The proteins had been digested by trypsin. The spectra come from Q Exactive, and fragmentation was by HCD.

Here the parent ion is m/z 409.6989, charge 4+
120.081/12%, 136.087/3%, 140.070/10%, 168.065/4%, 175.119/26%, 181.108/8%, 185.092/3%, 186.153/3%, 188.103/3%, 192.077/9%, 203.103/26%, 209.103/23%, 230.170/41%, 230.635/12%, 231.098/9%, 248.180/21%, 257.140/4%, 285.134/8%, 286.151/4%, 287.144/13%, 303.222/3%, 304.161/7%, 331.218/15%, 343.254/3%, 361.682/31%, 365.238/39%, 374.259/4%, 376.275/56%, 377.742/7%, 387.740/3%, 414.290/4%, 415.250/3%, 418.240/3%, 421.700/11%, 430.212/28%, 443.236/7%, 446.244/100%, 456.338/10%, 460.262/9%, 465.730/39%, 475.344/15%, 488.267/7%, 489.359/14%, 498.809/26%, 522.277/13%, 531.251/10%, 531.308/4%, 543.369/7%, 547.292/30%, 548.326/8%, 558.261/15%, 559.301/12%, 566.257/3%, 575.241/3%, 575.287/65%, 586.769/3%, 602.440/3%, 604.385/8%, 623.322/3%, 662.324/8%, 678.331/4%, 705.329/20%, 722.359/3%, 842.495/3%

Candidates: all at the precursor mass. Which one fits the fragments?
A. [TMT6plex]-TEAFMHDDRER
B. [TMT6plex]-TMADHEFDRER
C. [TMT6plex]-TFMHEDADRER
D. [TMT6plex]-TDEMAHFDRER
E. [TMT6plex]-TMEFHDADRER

(D)

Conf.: 0.99
Explained peaks: y1 (175.119), y2 (304.161), y3 (460.262), y3^2+ (230.635), y5 (722.359), y5^2+ (361.682), y6^2+ (430.212), y6^3+ (287.144), y7^2+ (465.730), b1 (331.218), b2 (446.244), b3 (575.287), b7^2+ (531.251), y2-18 (286.151), y3-17 (443.236), y4-17 (558.261), y5-17 (705.329), y6-17^2+ (421.700), y9-18^2+ (586.769), a1 (303.222), a3 (547.292), AH-28 internal (181.108), AH internal (209.103), HF-28 internal (257.140), HF internal (285.134), immonium F (120.081), whole tag (230.170)